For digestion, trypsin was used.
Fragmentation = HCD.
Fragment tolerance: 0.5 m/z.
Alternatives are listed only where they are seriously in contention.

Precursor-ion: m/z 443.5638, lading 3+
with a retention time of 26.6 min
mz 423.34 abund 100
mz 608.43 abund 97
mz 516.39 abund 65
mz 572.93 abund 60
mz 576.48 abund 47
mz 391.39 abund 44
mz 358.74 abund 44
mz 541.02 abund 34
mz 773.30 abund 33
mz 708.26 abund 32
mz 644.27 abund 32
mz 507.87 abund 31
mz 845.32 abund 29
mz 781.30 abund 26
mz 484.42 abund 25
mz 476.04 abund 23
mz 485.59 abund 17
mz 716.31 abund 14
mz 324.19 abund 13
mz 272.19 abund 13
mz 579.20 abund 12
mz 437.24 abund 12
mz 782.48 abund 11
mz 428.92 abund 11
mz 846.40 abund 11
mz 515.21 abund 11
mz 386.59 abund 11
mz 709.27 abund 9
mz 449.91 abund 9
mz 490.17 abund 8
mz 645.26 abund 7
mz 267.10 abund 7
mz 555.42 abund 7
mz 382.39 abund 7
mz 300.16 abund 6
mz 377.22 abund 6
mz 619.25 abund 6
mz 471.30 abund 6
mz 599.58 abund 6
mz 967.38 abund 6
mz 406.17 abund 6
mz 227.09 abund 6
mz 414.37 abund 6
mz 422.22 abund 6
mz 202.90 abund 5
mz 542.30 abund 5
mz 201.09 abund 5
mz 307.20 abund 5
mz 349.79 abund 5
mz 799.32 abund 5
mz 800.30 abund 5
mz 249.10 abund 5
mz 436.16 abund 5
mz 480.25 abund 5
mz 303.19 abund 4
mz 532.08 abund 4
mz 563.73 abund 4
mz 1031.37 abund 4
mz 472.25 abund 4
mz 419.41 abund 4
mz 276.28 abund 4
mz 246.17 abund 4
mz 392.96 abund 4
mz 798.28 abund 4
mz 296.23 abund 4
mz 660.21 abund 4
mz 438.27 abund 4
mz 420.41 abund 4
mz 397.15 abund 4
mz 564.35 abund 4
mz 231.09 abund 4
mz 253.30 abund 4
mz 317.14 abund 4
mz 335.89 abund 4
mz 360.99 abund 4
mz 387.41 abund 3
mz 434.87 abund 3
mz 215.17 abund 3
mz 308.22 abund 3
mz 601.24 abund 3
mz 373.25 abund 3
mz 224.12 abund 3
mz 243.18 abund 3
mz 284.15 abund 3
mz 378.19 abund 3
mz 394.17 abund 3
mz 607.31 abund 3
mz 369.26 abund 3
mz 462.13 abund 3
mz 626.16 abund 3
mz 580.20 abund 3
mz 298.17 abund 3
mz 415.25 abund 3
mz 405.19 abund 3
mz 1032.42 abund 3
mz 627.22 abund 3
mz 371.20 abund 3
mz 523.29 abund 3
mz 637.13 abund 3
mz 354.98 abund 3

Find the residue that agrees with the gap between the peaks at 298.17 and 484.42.
The step is 186.25; tryptophan (W) has residue mass 186.08 and matches it.

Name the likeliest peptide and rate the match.
LALWHEEM(ox)KR 99%

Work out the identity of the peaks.
m/z 303.19: y2
m/z 449.91: y3
m/z 579.20: y4
m/z 708.26: y5
m/z 845.32: y6
m/z 423.34: y6++
m/z 1031.37: y7
m/z 516.39: y7++
m/z 572.93: y8++
m/z 608.43: y9++
m/z 298.17: b3
m/z 484.42: b4
m/z 580.20: y4 isotope
m/z 709.27: y5 isotope
m/z 846.40: y6 isotope
m/z 1032.42: y7 isotope

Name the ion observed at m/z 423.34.
m/z 423.34 is identified as y6++, representing the last 6 residues (HEEMKR), charge 2+.

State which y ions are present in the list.
y2, y3, y4, y5, y6, y7, y8 and y9.